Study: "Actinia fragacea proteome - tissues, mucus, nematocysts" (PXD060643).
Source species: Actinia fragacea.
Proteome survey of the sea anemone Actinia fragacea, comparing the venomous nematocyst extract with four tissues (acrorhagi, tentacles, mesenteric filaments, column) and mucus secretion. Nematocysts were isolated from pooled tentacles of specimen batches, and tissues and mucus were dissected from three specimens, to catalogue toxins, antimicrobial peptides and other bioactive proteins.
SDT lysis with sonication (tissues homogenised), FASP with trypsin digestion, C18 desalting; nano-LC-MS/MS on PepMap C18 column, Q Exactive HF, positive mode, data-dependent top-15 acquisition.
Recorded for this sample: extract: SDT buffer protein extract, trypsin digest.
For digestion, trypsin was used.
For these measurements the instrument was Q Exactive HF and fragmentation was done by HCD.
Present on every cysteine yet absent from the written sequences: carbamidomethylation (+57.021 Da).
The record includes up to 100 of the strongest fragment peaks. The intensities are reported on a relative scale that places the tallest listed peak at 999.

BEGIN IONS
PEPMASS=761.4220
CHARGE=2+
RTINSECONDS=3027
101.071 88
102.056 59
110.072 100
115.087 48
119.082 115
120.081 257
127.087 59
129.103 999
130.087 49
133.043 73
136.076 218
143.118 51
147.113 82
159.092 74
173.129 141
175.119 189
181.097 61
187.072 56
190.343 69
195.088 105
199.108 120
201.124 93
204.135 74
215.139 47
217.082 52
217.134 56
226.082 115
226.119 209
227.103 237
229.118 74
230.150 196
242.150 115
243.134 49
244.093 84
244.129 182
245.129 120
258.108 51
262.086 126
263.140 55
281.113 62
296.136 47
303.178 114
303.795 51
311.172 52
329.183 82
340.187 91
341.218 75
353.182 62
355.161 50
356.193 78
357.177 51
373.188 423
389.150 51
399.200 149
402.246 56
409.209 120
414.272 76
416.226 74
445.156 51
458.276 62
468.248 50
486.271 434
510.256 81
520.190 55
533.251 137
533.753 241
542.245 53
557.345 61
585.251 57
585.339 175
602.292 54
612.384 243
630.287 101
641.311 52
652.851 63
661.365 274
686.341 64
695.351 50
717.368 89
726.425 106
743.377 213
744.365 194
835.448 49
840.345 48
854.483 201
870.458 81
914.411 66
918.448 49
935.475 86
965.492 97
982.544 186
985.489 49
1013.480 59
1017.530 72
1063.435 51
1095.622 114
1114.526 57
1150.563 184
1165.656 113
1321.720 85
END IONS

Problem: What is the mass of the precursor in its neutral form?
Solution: Neutral mass = 2 × (m/z − 1.00728) = 1520.829 Da.

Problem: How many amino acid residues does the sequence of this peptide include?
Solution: It contains 13 residues.

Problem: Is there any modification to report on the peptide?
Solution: No modification to report.

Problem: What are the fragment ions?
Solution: {"Q immonium": 101.071, "E immonium": 102.056, "a_2": 173.129, "y_1": 175.119, "b_2": 201.124, "y_2": 303.178, "y_3": 402.246, "b_4-18": 409.209, "y_5": 612.384, "y_11-17^2+": 652.851, "y_11^2+": 661.365, "y_6": 726.425, "y_7": 854.483, "y_8": 982.544, "y_9": 1095.622, "y_11": 1321.720}

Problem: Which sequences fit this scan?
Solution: SLPELQQNPLVQR
Probability correct: 99%
Other candidates: none close

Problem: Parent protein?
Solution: Calcineurin subunit B type 1 (LOC116295216, A0A6P8HR40, Actinia tenebrosa), residues 45 to 57 (shared; other genes: 1).

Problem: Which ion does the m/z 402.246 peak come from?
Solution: The peak at m/z 402.246 comes from y_3, that is, the last 3 residues (VQR), charge 1+.

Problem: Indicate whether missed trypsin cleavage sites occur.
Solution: Zero missed sites.